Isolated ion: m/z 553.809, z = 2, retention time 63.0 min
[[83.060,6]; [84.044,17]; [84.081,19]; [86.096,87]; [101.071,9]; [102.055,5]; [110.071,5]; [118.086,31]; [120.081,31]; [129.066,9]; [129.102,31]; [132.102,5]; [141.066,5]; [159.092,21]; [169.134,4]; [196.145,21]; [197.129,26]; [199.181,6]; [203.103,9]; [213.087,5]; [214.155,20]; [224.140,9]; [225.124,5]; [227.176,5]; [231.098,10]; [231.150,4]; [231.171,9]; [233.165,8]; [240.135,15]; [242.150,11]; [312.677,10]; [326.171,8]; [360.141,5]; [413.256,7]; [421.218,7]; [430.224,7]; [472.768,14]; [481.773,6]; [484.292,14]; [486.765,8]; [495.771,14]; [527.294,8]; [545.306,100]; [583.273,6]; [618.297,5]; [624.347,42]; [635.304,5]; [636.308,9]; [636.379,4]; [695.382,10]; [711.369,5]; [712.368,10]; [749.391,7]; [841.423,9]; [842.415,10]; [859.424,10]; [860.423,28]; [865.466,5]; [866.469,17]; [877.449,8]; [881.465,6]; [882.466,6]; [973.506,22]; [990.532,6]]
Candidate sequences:
#1 QLTEEKFIV (high)
Matched intensity: 48%; Protein match: 26S proteasome regulatory subunit 10B (PSMC6, P62333); Residues the ladder does not order: Q1-L2, T3-F7
Matched peaks: 118.086: y1, 231.171: y2, 865.466: y7, 242.150: b2, 224.140: b2-H2O, 225.124: b2-NH3, 326.171: b3-NH3, 583.273: b5-H2O, 711.369: b6-H2O, 859.424: b7-NH3, 486.765: b8-NH3^2, 101.071: a1, 214.155: a2, 545.306: precursor-NH3^2, 203.103: int(TE-CO), 213.087: int(TE-H2O), 231.098: int(TE), 360.141: int(TEE), 84.044: imm E-H2O, 84.081: imm K-NH3, 86.096: imm L/I, 102.055: imm E, 120.081: imm F
Further peaks fit a co-eluting peptide: LLWAPPPSRA (2+), giving 227.176: b2, 413.256: b3, 484.292: b4, 527.294: y5, 624.347: y6, 695.382: y7, 881.465: y8

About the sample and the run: Derived from Homo sapiens. Conditions of this sample: run type: fraction series; strain: SK-N-MC expressing HLA-A*02:01; material: cells; health: Ewing sarcoma; treatment: interferon gamma; dose: 100 IU/mL; time: 24 h; extract: HLA class I peptides (bb7.2 immunoprecipitation); fraction: 2. Peptides analyzed as is, no protease digest. The peptide ions were fragmented by HCD; the mass spectrometer was Orbitrap Fusion.